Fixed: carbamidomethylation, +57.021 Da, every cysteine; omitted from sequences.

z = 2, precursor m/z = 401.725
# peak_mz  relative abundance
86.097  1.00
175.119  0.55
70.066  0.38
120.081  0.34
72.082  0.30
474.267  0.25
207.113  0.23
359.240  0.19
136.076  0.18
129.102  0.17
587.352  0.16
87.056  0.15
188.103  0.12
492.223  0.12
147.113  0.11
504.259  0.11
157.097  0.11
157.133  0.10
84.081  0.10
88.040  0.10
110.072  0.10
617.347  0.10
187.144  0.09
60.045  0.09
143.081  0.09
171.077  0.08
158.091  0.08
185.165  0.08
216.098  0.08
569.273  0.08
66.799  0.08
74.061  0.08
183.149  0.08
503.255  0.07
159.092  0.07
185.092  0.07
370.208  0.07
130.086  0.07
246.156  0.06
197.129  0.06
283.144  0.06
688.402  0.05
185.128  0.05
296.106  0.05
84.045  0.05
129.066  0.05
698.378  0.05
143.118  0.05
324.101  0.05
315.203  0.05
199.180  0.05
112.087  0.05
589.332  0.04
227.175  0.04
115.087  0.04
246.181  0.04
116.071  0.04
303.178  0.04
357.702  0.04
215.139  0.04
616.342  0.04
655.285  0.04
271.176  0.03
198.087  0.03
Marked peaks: y_1 (175.119) | y_2 (246.156) | y_3 (359.240) | y_4 (474.267) | y_5 (587.352) | y_6 (688.402) | b_2 (216.098) | y_1-NH3 (158.091) | b_2-H2O (198.087) | a_1 (87.056) | a_2 (188.103) | T immonium (74.061) | L/I immonium (86.097) | D immonium (88.040) | R-NH3 immonium (112.087)
Top hit: NTLDLAR
How sure: secure, 99%
Modified residues: none
Theoretical neutral mass: 801.4345 Da
Intensity explained: 40%
Cleavages seen: 6 of 6

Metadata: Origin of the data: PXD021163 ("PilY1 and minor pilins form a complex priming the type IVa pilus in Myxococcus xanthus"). Species: Myxococcus xanthus DK 1622. Experimental condition: strain: DK1622 derivative. For digestion, trypsin was used. What were the spectra measured on? Q Exactive.